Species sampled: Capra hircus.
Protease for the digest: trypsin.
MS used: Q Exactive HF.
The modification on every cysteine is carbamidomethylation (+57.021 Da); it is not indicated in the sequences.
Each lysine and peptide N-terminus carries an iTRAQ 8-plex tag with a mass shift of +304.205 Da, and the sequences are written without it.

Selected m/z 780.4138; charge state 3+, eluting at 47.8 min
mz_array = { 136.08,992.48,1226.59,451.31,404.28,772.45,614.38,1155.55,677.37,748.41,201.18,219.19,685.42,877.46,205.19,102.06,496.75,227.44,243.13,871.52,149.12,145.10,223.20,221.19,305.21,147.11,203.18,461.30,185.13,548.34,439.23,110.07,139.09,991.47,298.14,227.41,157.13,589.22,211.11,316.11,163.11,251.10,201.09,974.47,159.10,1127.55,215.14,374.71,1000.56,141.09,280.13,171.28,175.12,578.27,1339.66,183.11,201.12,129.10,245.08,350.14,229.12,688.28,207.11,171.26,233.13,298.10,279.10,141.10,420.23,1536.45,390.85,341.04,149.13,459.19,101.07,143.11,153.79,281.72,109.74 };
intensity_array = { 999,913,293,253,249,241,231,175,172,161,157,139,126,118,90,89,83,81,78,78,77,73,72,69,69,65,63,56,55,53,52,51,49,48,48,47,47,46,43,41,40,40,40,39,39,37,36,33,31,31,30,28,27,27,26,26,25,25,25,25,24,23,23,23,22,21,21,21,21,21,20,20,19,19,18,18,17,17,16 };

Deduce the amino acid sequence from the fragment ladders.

The precursor ion (m/z 780.4138, charge 3+) has a neutral mass of 2338.220 Da.

Beginning at water plus a proton (19.018), read the y ions from the C-terminus:
y1 451.31: +432.29 = K(+304.21)
y2 614.38: +163.07 = Y
y3 685.42: +71.04 = A
y4 772.45: +87.03 = S
y5 871.52: +99.07 = V
y6 1000.56: +129.04 = E
Gap between the last y ion and the whole peptide (MH+): 1338.67 = residues left unassigned

For the b series, read from the N-terminus and start from a proton (1.007):
b1 404.28: +403.27 = V with the terminal +304.21
b2 461.30: +57.02 = G
b3 548.34: +87.04 = S
b4 677.37: +129.03 = E
b5 748.41: +71.04 = A
b6 877.46: +129.05 = E
b7 992.48: +115.02 = D
b8 1155.55: +163.07 = Y
b9 1226.59: +71.04 = A
b10 1339.66: +113.07 = L/I

This spectrum was matched to VGSEAEDYALEVSAYK, which has a computed mass of 2338.215 Da. The steps do not tell L from I, so the letters chosen there are not shown by the ladders.

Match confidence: confident
Peak identities:
102.06 immonium E
136.08 immonium Y
157.13 AL-CO internal
185.13 AL internal
201.09 EA internal
201.12 EV-CO internal
211.11 EV-H2O internal
229.12 EV internal
243.13 LE internal
245.08 ED internal
279.10 DY internal
298.10 AED-H2O internal
305.21 tag ion
316.11 AED internal
404.28 b1
451.31 y1
461.30 b2
548.34 b3
614.38 y2
677.37 b4
685.42 y3
748.41 b5
772.45 y4
871.52 y5
877.46 b6
974.47 b7-H2O
992.48 b7
1000.56 y6
1127.55 a8
1155.55 b8
1226.59 b9
1339.66 b10